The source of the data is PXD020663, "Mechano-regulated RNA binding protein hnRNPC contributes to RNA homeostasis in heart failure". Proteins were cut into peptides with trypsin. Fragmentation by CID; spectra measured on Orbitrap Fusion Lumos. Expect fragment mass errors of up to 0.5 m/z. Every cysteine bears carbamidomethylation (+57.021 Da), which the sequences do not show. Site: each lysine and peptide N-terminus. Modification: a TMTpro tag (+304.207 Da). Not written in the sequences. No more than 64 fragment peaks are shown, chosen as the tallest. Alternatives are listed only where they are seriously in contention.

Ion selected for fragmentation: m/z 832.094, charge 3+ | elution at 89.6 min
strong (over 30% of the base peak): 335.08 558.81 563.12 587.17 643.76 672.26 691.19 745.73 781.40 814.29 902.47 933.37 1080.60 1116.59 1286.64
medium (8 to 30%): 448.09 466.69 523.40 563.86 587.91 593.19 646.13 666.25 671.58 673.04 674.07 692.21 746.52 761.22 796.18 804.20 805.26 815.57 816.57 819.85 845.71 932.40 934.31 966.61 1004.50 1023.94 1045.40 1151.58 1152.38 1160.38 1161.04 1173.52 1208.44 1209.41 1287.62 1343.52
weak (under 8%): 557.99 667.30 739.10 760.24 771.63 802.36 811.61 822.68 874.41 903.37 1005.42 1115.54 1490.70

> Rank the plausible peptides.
{"CQPLELAGLGFAELQDLCR": "secure"}

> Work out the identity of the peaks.
y2 335.08 | y3 448.09 | y4 563.12 | y5 691.19 | y6 804.20 | y7 933.37 | y8 1004.50 | y9 1151.58 | y10 1208.44 | b2 593.19 | b5 932.40 | b6 1045.40 | b6++ 523.40 | b7 1116.59 | b7++ 558.81 | b8 1173.52 | b9 1286.64 | b9++ 643.76 | b10 1343.52 | b10++ 672.26 | b11 1490.70 | b11++ 745.73 | b12++ 781.40 | b14++ 902.47 | b15++ 966.61 | b16++ 1023.94 | b17++ 1080.60 | b18++ 1160.38 | y5 13C 692.21 | y6 13C 805.26 | y7 13C 934.31 | y8 13C 1005.42 | y9 13C 1152.38 | y10 13C 1209.41 | b9 13C 1287.62

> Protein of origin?
Troponin I, cardiac muscle (TNNI3, P19429), residues 80 to 98.

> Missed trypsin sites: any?
None.

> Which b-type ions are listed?
b2, b5, b6, b7, b8, b9, b10, b11, b12, b14, b15, b16, b17 and b18.